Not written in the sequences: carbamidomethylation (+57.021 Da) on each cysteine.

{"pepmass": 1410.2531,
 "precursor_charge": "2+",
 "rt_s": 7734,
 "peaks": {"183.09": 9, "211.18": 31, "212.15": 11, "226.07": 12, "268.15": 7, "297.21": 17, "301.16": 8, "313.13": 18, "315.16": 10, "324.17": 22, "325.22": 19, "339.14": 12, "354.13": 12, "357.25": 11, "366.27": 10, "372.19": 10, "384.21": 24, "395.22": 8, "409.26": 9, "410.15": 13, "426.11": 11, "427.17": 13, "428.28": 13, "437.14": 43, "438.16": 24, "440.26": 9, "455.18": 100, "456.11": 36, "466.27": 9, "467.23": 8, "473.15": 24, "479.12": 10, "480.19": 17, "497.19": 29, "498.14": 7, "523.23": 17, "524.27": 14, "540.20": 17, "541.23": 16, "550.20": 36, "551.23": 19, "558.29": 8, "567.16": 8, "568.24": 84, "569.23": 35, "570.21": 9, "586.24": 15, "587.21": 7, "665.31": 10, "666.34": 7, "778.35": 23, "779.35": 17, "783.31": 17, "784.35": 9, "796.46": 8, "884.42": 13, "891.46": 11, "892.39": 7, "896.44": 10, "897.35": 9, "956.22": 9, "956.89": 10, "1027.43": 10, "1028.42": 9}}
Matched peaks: 480.19 is y4+, 783.31 is y7+ +GMD, 896.44 is y8+ +L, 1027.43 is y9+ +M, 315.16 is b4+, 372.19 is b5+ +G, 473.15 is b6+ +T, 586.24 is b7+ +I, 796.46 is b9+ +PL, 226.07 is b3-H2O+, 297.21 is b4-H2O+, 354.13 is b5-H2O+, 455.18 is b6-H2O+, 568.24 is b7-H2O+, 665.31 is b8-H2O+, 778.35 is b9-H2O+, 891.46 is b10-H2O+, 558.29 is a7+, 456.11 is b6-H2O+ M+1, 569.23 is b7-H2O+ M+1, 587.21 is b7+ M+1, 784.35 is y7+ M+1, 892.39 is b10-H2O+ M+1
Candidate peptides:
#1 AATAGTIPLIPGISTVSELMLGMDYGLK, probability 90%
Formula: C126H211N29O39S2 | Backbone bonds with an ion: 9 of 27 | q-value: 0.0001 | Precursor neutral mass: 2818.492 Da | Order not fixed by the main ion series: A1-A4, P8-L9, I10-L19, G22-D24, Y25-K28

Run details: This sample is of Salmonella phage SPN3US origin. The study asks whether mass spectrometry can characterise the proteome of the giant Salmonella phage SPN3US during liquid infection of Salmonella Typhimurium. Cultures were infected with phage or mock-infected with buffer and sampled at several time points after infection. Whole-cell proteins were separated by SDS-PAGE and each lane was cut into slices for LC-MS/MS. The sample: material: cells; medium: M9CA medium with glucose. The digestion used trypsin. Acquisition was done on Orbitrap Fusion Lumos. Expect fragment mass errors of up to 0.5 m/z.